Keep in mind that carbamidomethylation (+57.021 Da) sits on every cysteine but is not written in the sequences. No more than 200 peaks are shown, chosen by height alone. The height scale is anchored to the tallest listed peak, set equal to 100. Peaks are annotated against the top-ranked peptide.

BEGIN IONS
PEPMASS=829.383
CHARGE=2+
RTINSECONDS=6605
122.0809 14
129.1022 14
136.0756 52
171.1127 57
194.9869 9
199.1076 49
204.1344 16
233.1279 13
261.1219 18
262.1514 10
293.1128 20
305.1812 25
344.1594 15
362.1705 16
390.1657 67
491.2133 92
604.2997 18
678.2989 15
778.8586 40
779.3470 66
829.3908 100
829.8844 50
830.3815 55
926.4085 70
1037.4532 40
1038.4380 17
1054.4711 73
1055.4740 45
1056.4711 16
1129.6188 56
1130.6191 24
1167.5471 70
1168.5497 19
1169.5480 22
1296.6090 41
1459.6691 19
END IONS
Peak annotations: y2 at 204.13 | y3 at 305.18 | y6 at 678.30 | y7 at 779.35 | y8 at 926.41 | y9 at 1054.47 | y10 at 1167.55 | y11 at 1296.61 | y12 at 1459.67 | y13²⁺ at 778.86 | b2 at 199.11 | b3 at 362.17 | b4 at 491.21 | b5 at 604.30 | y1-H2O at 129.10 | y9-NH3 at 1037.45 | b3-H2O at 344.16 | a2 at 171.11 | internal-PY-CO at 233.13 | internal-PY at 261.12 | internal-YE at 293.11 | internal-PYE at 390.17 | immonium Y at 136.08 | y9 iso1 at 1055.47 | y9 iso2 at 1056.47 | y10 iso1 at 1168.55 | y10 iso2 at 1169.55
Leading candidate: TPYEIQFTDEETGK
Confidence in the match: 0.99
Chemical formula: C73H108N16O28
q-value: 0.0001

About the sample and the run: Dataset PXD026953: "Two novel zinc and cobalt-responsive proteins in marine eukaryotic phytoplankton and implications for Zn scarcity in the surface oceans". The sample: organism: Thalassiosira pseudonana; strain: CCMP1335; material: whole cells; treatment: zinc added (no cobalt); time: log phase; medium: EDTA-buffered trace metal seawater medium. Protease used: trypsin. Mass spectrometer: Q Exactive.